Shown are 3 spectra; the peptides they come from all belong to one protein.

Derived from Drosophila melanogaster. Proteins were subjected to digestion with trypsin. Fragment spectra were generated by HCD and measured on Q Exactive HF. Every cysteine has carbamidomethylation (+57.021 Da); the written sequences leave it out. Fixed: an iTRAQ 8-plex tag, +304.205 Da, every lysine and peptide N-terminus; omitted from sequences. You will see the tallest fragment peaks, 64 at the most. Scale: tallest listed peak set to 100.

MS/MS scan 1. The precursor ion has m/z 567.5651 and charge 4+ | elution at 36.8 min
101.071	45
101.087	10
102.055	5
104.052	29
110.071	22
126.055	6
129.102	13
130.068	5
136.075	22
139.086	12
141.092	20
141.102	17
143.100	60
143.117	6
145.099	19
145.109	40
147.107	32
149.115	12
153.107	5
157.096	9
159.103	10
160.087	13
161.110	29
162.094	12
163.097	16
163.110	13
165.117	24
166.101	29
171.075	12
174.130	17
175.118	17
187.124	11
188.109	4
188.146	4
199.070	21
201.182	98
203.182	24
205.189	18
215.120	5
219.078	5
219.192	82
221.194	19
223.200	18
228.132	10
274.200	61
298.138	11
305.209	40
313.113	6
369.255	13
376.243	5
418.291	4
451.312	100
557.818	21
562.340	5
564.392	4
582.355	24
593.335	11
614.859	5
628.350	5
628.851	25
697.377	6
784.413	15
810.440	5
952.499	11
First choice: KFDDAAVQSDMK, 99%
Peak labels:
101.071	45	immonium Q
101.087	10	none
102.055	5	none
104.052	29	immonium M
110.071	22	none
126.055	6	none
129.102	13	none
130.068	5	none
136.075	22	none
139.086	12	none
141.092	20	none
141.102	17	none
143.100	60	none
143.117	6	none
145.099	19	none
145.109	40	none
147.107	32	none
149.115	12	none
153.107	5	none
157.096	9	none
159.103	10	none
160.087	13	none
161.110	29	none
162.094	12	none
163.097	16	none
163.110	13	none
165.117	24	none
166.101	29	none
171.075	12	none
174.130	17	none
175.118	17	none
187.124	11	none
188.109	4	none
188.146	4	none
199.070	21	none
201.182	98	none
203.182	24	none
205.189	18	none
215.120	5	none
219.078	5	none
219.192	82	none
221.194	19	none
223.200	18	none
228.132	10	none
274.200	61	none
298.138	11	none
305.209	40	whole tag
313.113	6	none
369.255	13	b1^2
376.243	5	none
418.291	4	none
451.312	100	y1
557.818	21	b4^2
562.340	5	none
564.392	4	none
582.355	24	y2
593.335	11	b5^2
614.859	5	none
628.350	5	none
628.851	25	b6^2
697.377	6	y3
784.413	15	y4
810.440	5	none
952.499	11	none

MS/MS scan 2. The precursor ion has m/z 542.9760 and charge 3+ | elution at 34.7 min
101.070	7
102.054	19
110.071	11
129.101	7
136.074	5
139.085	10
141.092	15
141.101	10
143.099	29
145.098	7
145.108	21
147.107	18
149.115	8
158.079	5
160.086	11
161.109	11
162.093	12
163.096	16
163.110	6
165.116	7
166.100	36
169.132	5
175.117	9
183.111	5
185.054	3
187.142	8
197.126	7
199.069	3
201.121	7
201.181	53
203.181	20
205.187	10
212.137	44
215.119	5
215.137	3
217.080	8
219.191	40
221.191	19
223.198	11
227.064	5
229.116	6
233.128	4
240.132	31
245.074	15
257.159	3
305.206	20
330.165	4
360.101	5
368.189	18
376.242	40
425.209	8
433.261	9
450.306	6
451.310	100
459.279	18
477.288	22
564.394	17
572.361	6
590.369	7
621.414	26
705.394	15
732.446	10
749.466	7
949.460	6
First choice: ATLDEDNLK, 99%
Peak labels:
101.070	7	none
102.054	19	immonium E
110.071	11	none
129.101	7	none
136.074	5	none
139.085	10	none
141.092	15	none
141.101	10	none
143.099	29	none
145.098	7	none
145.108	21	none
147.107	18	none
149.115	8	none
158.079	5	none
160.086	11	none
161.109	11	none
162.093	12	none
163.096	16	none
163.110	6	none
165.116	7	none
166.100	36	none
169.132	5	none
175.117	9	none
183.111	5	none
185.054	3	none
187.142	8	none
197.126	7	none
199.069	3	none
201.121	7	none
201.181	53	none
203.181	20	none
205.187	10	none
212.137	44	none
215.119	5	none
215.137	3	none
217.080	8	none
219.191	40	none
221.191	19	none
223.198	11	none
227.064	5	none
229.116	6	none
233.128	4	none
240.132	31	none
245.074	15	none
257.159	3	none
305.206	20	whole tag
330.165	4	none
360.101	5	none
368.189	18	none
376.242	40	b1
425.209	8	none
433.261	9	none
450.306	6	none
451.310	100	y1
459.279	18	b2-18
477.288	22	b2
564.394	17	y2
572.361	6	b3-18
590.369	7	b3
621.414	26	none
705.394	15	b4
732.446	10	none
749.466	7	none
949.460	6	b6

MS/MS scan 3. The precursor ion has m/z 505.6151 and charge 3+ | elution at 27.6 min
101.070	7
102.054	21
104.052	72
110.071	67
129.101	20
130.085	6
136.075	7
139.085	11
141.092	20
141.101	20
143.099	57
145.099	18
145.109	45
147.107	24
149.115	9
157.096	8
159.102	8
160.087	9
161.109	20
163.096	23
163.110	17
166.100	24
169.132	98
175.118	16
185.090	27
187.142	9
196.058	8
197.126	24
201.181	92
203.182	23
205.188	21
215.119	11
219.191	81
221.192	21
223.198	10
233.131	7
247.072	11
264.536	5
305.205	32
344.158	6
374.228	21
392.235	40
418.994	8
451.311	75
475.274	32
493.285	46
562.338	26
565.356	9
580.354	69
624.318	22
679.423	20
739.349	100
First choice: STMDPVEK, 99%
Peak labels:
101.070	7	none
102.054	21	immonium E
104.052	72	immonium M
110.071	67	none
129.101	20	none
130.085	6	none
136.075	7	none
139.085	11	none
141.092	20	none
141.101	20	none
143.099	57	none
145.099	18	none
145.109	45	none
147.107	24	none
149.115	9	none
157.096	8	none
159.102	8	none
160.087	9	none
161.109	20	none
163.096	23	none
163.110	17	none
166.100	24	none
169.132	98	none
175.118	16	none
185.090	27	none
187.142	9	none
196.058	8	none
197.126	24	none
201.181	92	none
203.182	23	none
205.188	21	none
215.119	11	none
219.191	81	none
221.192	21	none
223.198	10	none
233.131	7	none
247.072	11	none
264.536	5	none
305.205	32	none
344.158	6	none
374.228	21	none
392.235	40	b1
418.994	8	none
451.311	75	y1
475.274	32	b2-18
493.285	46	b2
562.338	26	y2-18
565.356	9	none
580.354	69	y2
624.318	22	b3
679.423	20	y3
739.349	100	b4

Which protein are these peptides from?
Heat shock 70 kDa protein cognate 4 (Hsc70-4, P11147).

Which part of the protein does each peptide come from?
KFDDAAVQSDMK (77-88), STMDPVEK (312-319), ATLDEDNLK (551-559).

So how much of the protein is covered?
Residue count: 29 covered of 651 total (4%).